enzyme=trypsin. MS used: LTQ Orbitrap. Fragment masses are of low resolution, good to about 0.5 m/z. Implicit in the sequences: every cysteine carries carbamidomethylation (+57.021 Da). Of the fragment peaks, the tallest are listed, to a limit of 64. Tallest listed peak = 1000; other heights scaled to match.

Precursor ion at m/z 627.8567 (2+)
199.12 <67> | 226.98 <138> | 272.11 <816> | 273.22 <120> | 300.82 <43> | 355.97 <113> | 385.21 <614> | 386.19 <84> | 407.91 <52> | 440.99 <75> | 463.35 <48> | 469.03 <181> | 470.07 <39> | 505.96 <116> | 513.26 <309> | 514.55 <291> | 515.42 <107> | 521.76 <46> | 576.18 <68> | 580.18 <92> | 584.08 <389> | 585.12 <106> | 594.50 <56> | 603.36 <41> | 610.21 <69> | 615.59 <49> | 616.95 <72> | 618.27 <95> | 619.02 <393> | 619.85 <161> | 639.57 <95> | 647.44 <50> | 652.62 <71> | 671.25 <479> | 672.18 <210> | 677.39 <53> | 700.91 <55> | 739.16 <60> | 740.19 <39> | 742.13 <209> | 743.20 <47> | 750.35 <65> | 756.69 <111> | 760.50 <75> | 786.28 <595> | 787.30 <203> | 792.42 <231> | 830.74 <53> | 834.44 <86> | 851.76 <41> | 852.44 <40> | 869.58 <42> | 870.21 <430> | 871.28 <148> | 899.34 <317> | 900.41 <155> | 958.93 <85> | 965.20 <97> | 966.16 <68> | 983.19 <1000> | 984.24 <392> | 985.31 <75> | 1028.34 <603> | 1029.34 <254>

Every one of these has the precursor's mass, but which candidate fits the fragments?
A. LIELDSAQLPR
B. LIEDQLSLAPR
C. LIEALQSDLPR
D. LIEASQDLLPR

Answer: A (LIELDSAQLPR).

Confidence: 99%
Ions assigned: 272.11 = y_2 +PR, 385.21 = y_3 +L, 513.26 = y_4 +Q, 584.08 = y_5 +A, 671.25 = y_6 +S, 786.28 = y_7 +D, 899.34 = y_8 +L, 1028.34 = y_9 +E, 514.55 = y_9^2, 226.98 = b_2 +LI, 355.97 = b_3 +E, 469.03 = b_4 +L, 742.13 = b_7 +DSA, 870.21 = b_8 +Q, 983.19 = b_9 +L, 852.44 = b_8-H2O, 965.20 = b_9-H2O, 199.12 = a_2, 619.02 = p-H2O^2, 386.19 = y_3 M+1, 470.07 = b_4 M+1, 585.12 = y_5 M+1, 672.18 = y_6 M+1, 743.20 = b_7 M+1, 787.30 = y_7 M+1, 871.28 = b_8 M+1, 900.41 = y_8 M+1, 966.16 = b_9-H2O M+1, 984.24 = b_9 M+1, 1029.34 = y_9 M+1